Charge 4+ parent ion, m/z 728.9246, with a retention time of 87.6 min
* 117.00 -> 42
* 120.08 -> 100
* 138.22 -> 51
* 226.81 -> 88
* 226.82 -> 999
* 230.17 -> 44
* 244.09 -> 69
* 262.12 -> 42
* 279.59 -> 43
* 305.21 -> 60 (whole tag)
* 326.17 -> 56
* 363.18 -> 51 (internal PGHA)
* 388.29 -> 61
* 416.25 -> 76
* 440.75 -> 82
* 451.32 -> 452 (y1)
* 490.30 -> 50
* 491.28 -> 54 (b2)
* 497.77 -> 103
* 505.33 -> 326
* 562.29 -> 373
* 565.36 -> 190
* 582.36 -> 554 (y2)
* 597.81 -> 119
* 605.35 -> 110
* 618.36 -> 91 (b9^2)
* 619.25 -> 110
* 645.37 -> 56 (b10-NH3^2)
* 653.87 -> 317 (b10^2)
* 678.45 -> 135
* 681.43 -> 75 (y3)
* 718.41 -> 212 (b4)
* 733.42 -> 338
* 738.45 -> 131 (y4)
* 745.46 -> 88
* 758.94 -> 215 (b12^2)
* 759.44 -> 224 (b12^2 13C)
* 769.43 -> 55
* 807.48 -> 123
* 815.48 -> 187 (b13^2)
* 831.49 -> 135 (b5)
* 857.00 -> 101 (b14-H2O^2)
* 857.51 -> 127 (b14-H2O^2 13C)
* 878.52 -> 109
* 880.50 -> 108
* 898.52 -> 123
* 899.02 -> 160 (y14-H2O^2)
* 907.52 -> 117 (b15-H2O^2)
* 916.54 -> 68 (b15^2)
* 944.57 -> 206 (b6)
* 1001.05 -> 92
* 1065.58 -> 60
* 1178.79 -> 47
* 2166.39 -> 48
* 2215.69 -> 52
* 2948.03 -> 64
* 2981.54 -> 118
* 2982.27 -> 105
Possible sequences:
1. (tmtpro)-GELNILPGHAPLITTLETGVMK(tmtpro) | firm
Modifications: a TMTpro tag on the N-terminus and a TMTpro tag on K22
Elemental formula: C119[13C]14H224N28[15N]4O37S
Calculated mass: 2911.6702 Da
Precursor mass error: -0.3 ppm
Protein: ATP synthase epsilon chain (atpC, Q6MGM8)

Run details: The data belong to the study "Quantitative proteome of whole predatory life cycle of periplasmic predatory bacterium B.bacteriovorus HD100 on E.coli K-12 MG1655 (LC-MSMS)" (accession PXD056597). Sample source (organism): Bdellovibrio bacteriovorus HD100. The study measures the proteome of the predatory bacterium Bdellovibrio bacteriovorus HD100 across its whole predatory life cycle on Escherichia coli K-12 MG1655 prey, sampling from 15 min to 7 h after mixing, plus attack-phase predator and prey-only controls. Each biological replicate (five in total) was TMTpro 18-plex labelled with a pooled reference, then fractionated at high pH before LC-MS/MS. Experimental condition: strain: HD100 and K-12 MG1655; material: cell pellet; genotype: wild type; medium: Ca/HEPES buffer. The proteins were cleaved with trypsin. The mass spectrometer was Orbitrap Fusion Lumos.